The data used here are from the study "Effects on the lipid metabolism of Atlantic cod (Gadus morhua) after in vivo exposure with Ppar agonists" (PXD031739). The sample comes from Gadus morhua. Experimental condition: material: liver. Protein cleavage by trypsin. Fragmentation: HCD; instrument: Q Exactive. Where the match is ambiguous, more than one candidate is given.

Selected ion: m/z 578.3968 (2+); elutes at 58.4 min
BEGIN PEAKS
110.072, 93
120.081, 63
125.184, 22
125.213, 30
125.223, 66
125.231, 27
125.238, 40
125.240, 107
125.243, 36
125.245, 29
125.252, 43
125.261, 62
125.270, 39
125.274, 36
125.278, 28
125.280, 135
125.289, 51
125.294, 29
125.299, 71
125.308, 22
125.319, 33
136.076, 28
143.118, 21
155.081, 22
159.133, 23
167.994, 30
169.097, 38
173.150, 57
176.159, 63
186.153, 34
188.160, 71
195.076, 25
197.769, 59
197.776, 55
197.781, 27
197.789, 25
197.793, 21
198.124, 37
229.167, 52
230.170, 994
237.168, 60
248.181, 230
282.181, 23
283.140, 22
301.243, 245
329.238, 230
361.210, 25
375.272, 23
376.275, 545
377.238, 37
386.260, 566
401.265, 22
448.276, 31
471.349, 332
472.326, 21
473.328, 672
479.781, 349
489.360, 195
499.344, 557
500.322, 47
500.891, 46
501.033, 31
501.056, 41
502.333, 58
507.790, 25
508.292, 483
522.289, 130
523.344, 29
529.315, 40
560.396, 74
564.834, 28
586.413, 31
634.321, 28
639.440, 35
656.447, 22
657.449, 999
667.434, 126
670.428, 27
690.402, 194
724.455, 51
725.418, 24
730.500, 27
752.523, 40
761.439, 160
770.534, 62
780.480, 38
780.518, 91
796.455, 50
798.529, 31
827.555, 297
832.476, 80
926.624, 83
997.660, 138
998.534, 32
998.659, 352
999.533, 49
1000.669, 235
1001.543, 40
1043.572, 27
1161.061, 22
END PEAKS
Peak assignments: 657.449 = y4 | 230.170 = whole tag | 386.260 = b2 | 499.344 = b3 | 376.275 = y1 | 471.349 = a3 | 827.555 = y6 | 301.243 = a1 | 329.238 = b1 | 489.360 = y2 | 667.434 = b5 | 780.518 = b6 | 560.396 = y3 | 770.534 = y5 | 752.523 = a6 | 639.440 = y4-H2O | 282.181 = internal LPA
Best hit: (tmt)-VGLPALK(tmt)
Confidence: secure, 99%
Calculated mass: 1154.7793 Da | Explained intensity: 48% | Bond coverage: 6 of 6 | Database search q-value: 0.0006 | Stretches of unproven order: none